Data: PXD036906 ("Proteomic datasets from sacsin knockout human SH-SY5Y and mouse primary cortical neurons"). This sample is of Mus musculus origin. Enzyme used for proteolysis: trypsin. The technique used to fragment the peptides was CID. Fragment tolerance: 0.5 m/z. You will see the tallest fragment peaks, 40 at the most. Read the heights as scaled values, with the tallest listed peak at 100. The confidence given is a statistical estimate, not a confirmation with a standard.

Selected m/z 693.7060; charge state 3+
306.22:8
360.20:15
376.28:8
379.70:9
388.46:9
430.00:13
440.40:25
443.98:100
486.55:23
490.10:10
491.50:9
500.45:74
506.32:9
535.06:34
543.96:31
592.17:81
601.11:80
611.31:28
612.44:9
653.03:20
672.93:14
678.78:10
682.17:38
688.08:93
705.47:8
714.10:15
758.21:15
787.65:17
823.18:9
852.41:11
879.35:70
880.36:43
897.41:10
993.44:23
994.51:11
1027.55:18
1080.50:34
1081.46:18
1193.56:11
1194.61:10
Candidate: (+229.16)-PFHFQISNPEFAFLR
Est. probability: 99%
Not ruled out: -
Modified residues: a TMT 6/10/11-plex tag on the N-terminus; Intensity explained: 61%; Cleavages seen: 9 of 14; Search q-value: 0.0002; Protein match: 1-phosphatidylinositol 4,5-bisphosphate phosphodiesterase gamma-1 (Plcg1, Q62077); Location: 1144-1158; Protein's organism: Mus musculus; Order not shown by the fragments: P1-H3, P9-E10, F13-R15
Fragment matches:
b3++	306.22
b4++	379.70
y7++	440.40
b5++	443.98
b6++	500.45
y4	506.32
b7++	543.96
b8++	601.11
b3	611.31
b3 isotope	612.44
b10++	714.10
b4	758.21
b11++	787.65
b12++	823.18
y7	879.35
y7 isotope	880.36
y8	993.44
y8 isotope	994.51
y9	1080.50
y9 isotope	1081.46
y10	1193.56
y10 isotope	1194.61